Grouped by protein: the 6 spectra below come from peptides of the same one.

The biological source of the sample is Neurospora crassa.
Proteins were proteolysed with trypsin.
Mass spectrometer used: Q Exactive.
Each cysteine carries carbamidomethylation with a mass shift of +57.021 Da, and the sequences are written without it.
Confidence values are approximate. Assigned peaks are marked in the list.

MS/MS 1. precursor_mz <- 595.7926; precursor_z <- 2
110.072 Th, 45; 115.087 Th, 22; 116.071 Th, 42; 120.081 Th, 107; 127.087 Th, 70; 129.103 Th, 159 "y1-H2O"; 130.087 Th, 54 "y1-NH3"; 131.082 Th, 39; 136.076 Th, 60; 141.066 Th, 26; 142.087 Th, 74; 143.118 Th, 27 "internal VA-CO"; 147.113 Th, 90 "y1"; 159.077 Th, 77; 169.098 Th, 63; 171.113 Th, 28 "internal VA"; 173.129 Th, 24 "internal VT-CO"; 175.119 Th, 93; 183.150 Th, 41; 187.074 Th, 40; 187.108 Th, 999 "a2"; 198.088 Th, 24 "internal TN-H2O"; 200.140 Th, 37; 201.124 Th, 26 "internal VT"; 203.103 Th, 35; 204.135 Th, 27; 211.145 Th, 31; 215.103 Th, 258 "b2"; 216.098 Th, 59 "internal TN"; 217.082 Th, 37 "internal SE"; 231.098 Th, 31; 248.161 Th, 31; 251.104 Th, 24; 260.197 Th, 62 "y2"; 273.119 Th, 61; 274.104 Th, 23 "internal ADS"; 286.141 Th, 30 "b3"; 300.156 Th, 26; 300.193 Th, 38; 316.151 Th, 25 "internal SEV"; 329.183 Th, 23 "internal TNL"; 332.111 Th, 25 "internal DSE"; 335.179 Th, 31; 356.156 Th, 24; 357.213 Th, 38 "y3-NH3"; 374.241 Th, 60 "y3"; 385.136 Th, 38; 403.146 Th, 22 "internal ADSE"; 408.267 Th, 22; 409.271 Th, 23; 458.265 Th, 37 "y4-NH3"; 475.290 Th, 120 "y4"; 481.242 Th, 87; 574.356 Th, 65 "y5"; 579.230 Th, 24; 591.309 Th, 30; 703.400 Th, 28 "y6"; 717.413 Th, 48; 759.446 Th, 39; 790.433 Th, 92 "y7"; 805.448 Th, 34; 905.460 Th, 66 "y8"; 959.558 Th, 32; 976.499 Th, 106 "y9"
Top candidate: DVADSEVTNLK
Est. probability: 90%

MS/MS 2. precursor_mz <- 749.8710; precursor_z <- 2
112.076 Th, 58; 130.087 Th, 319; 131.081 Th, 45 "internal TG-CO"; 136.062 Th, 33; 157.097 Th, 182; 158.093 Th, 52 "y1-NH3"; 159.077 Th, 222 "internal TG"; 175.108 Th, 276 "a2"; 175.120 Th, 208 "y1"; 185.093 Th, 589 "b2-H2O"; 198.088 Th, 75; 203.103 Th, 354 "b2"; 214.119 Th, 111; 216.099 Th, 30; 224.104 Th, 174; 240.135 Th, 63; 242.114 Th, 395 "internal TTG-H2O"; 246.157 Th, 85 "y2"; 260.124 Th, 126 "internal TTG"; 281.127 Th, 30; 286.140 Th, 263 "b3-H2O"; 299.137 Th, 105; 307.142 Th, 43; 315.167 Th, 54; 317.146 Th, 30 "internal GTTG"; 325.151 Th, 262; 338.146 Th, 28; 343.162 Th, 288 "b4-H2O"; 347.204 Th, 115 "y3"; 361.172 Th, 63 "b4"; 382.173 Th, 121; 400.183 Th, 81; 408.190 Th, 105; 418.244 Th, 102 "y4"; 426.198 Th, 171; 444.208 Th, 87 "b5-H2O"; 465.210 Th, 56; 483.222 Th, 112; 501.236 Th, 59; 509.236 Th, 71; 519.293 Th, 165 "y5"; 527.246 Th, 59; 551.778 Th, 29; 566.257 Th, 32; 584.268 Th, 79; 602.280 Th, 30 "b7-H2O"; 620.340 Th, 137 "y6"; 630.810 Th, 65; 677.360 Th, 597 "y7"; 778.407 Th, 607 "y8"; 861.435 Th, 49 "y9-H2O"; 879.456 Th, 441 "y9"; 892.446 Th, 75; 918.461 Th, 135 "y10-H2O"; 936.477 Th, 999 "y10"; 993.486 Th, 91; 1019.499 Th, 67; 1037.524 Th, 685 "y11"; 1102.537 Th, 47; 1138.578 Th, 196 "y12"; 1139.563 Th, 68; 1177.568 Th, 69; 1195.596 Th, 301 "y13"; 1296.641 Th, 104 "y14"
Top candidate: TTTGTTGTTGTTATAR
Est. probability: 99%

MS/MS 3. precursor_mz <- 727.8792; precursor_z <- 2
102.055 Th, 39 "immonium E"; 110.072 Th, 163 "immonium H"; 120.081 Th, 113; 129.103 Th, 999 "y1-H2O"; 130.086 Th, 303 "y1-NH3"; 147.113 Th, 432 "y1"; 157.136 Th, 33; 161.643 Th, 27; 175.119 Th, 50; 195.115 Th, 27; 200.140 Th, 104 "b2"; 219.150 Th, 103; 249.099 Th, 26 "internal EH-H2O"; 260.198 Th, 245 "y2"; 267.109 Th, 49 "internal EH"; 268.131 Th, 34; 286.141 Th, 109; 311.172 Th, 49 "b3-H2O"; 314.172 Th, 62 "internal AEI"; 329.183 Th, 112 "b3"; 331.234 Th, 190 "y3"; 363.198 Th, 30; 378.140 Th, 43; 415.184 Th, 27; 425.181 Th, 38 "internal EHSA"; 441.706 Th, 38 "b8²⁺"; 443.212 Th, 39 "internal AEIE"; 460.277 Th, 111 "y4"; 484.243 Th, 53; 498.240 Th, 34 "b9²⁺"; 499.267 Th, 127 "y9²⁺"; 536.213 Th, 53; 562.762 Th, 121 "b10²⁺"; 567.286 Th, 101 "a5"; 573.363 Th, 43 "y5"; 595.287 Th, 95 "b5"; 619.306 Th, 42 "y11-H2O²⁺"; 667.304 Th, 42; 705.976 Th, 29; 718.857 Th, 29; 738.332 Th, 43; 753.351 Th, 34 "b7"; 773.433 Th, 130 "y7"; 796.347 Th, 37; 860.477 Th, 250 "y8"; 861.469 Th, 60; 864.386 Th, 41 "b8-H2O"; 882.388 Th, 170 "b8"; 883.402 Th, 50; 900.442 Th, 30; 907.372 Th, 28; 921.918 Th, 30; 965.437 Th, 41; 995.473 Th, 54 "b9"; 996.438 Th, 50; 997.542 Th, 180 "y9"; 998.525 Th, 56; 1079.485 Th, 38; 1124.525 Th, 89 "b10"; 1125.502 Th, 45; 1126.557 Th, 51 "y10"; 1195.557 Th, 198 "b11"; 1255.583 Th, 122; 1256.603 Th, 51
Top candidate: AKEEHSAEIEALK
Est. probability: 99%

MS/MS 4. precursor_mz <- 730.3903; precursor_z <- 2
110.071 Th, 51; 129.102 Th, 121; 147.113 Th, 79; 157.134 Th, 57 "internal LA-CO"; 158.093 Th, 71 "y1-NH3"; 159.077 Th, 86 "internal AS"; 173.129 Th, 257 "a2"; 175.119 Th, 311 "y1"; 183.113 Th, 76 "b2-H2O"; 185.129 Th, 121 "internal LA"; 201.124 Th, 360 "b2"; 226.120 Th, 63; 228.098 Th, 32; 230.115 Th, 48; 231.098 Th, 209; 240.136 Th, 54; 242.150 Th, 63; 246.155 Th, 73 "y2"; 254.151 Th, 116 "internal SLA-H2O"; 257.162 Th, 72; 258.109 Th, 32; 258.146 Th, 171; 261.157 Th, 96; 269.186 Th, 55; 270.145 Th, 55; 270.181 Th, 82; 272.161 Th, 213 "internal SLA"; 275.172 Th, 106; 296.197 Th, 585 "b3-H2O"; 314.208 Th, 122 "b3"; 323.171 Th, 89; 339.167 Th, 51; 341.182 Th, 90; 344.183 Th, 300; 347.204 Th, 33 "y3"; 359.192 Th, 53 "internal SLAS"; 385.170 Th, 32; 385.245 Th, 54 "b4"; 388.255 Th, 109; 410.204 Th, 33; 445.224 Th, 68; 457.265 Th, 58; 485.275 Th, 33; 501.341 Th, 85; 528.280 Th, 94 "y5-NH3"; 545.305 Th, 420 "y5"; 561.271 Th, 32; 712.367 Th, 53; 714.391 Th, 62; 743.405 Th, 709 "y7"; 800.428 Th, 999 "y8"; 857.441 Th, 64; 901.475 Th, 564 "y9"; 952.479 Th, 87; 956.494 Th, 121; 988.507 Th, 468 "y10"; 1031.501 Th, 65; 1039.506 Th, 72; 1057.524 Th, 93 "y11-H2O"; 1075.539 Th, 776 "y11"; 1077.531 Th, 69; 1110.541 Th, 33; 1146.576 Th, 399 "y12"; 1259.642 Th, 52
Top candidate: LSLASSTGPTPTTAR
Est. probability: 99%

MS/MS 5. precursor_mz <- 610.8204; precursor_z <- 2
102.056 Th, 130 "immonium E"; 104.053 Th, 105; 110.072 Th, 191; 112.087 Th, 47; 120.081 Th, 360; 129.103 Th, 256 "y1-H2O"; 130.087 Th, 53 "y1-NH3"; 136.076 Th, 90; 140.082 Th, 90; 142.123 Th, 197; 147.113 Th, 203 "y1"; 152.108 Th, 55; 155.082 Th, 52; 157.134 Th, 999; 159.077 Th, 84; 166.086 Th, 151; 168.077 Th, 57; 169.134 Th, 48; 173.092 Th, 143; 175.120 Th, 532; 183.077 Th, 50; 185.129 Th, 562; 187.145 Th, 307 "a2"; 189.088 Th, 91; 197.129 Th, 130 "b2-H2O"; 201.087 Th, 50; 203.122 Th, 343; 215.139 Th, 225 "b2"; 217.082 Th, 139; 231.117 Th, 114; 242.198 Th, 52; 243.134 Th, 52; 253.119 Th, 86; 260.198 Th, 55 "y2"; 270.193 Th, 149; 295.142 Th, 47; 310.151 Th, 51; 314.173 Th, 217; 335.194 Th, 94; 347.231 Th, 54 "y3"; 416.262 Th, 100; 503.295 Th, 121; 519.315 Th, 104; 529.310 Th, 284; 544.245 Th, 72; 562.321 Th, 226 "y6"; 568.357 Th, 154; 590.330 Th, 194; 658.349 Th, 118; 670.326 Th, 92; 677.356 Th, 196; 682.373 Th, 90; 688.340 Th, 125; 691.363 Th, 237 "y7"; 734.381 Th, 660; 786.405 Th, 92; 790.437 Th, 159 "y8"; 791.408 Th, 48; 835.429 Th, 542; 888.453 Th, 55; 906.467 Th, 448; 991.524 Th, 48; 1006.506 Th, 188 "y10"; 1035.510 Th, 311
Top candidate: LTSEVEGSASLK
Est. probability: 98%
Probably mixed in: ALEATGSSSGAIR/2 at m/z 610.32, with 175.12 [y1], 185.13 [b2], 314.17 [b3], 416.26 [y4], 503.30 [y5], 590.33 [y6], 677.36 [y7], 734.38 [y8], 835.43 [y9], 906.47 [y10], 1035.51 [y11]

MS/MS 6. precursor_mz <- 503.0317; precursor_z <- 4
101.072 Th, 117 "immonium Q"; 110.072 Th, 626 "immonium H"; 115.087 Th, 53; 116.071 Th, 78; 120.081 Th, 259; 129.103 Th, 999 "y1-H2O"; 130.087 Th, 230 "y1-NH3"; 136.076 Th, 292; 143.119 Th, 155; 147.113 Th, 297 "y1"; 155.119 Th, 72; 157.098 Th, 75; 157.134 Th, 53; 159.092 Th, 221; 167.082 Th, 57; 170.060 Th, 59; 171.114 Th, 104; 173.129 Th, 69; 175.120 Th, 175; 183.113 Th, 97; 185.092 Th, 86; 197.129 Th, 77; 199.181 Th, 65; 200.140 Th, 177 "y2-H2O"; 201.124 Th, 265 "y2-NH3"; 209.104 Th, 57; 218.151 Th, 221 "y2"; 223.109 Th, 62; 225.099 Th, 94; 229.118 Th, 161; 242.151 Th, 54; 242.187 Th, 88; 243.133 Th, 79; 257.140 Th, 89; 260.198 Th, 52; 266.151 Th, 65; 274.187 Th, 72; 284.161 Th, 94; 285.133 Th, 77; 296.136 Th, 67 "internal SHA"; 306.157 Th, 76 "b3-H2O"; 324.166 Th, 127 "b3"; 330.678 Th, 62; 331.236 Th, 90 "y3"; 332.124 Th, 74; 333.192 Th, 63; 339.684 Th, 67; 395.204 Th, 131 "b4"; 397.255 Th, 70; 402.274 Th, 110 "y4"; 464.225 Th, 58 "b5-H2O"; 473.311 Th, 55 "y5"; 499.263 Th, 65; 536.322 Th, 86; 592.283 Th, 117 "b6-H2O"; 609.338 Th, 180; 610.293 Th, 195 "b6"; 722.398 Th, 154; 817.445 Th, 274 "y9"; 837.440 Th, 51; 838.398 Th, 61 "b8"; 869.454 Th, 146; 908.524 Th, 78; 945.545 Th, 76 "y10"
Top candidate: VSHASQIDILKGESAAALAK
Est. probability: 99%

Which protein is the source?
ELK domain-containing protein (NCU04826, Q7S6K9).

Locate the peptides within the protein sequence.
TTTGTTGTTGTTATAR (100-115), LSLASSTGPTPTTAR (272-286), DVADSEVTNLK (417-427), AKEEHSAEIEALK (451-463), VSHASQIDILKGESAAALAK (870-889), LTSEVEGSASLK (1047-1058).

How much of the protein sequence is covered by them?
87 of 1422 residues covered (6%).